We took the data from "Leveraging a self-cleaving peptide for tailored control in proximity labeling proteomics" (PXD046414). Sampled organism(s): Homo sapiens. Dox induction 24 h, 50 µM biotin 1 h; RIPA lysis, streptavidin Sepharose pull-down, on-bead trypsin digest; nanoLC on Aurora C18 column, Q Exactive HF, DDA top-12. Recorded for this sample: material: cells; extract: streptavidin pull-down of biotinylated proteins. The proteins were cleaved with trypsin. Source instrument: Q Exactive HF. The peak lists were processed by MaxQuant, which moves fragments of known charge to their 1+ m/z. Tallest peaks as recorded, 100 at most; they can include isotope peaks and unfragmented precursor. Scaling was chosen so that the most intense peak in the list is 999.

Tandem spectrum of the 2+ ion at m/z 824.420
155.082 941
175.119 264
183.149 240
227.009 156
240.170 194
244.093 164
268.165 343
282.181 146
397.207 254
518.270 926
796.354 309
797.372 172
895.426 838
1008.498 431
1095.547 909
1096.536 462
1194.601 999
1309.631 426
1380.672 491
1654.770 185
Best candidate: GPIADVSIVYDQQSR
Confidence: high
Competing matches: nothing close
PTMs: none
Calculated mass: 1646.8264 Da
Intensity explained: 86%
Species: Homo sapiens
Precursor neutral mass: 1646.825 Da
Peak assignments:
155.082 → b2
175.119 → y1
240.170 → a3
244.093 → internal DQ
268.165 → b3
282.181 → internal PIA
397.207 → internal PIAD
518.270 → y4
796.354 → y6
895.426 → y7
1008.498 → y8
1095.547 → y9
1194.601 → y10
1309.631 → y11
1380.672 → y12